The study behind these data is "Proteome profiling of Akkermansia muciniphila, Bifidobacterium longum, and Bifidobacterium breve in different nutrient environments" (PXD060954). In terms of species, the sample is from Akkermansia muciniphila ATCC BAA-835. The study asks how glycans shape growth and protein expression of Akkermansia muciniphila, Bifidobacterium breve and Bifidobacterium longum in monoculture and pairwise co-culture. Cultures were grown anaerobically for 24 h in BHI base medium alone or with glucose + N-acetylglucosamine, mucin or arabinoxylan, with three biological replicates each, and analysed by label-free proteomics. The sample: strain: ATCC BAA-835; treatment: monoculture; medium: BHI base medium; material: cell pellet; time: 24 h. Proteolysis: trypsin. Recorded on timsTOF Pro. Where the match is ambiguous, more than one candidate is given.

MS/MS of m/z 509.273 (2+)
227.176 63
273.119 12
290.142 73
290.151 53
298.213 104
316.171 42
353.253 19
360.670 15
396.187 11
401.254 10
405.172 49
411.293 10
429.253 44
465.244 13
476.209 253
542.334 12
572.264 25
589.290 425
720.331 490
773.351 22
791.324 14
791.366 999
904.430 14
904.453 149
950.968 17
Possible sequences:
1) LLAMLADDR (confident)
Modifications: none
Formula: C43H76N12O14S
Explained intensity: 94%
Bond coverage: 7 of 8
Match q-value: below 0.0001
Protein match: Arginine--tRNA ligase (argS, B2UPU8)
Protein positions: 98-106
Peak annotations: 227.18 b2, 273.12 y2-NH3, 290.14 y2, 298.21 b3, 360.67 y6++, 396.19 y7++, 401.25 a4, 405.17 y3, 429.25 b4, 476.21 y4, 542.33 b5, 572.26 y5-NH3, 589.29 y5, 720.33 y6, 773.35 y7-H2O, 791.37 y7, 904.45 y8